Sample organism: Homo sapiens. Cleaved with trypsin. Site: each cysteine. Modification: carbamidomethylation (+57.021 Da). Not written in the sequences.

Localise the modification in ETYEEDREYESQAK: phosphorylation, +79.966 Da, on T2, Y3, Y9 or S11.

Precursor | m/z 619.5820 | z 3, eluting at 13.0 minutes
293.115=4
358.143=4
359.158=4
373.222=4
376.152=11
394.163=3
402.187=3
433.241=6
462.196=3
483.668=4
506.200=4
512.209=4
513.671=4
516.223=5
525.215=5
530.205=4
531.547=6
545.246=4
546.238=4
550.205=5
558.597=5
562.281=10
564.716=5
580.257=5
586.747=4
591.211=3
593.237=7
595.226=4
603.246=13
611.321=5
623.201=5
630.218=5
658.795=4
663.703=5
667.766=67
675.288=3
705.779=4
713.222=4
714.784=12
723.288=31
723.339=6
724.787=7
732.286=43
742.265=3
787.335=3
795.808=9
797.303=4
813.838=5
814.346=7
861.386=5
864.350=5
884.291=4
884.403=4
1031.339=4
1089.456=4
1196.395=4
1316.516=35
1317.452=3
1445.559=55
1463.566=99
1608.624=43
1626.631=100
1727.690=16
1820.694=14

Site: Y9. Peptide: ETYEEDREY[Phospho]ESQAK. On the basis of y4 at 433.241 and y5 at 562.281, the site that fits is Y9, not S11. The evidence from y10++ at 667.766, y11++ at 732.286 and y11 at 1463.566 fits Y9 and not Y3. When tested against y10++ at 667.766, y11 at 1463.566 and y12 at 1626.631, the placement at Y9 holds and the placement at T2 does not.

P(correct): 0.99
Annotation: 433.241 is y4; 562.281 is y5; 603.246 is y9++; 667.766 is y10++; 1463.566 is y11; 732.286 is y11++; 1626.631 is y12; 1727.690 is y13; 864.350 is y13++; 394.163 is b3; 462.196 is b7++; 545.246 is y5-NH3; 1316.516 is y10-H2O; 1445.559 is y11-H2O; 723.288 is y11-H2O++; 1608.624 is y12-H2O; 376.152 is b3-H2O; 293.115 is int(YE)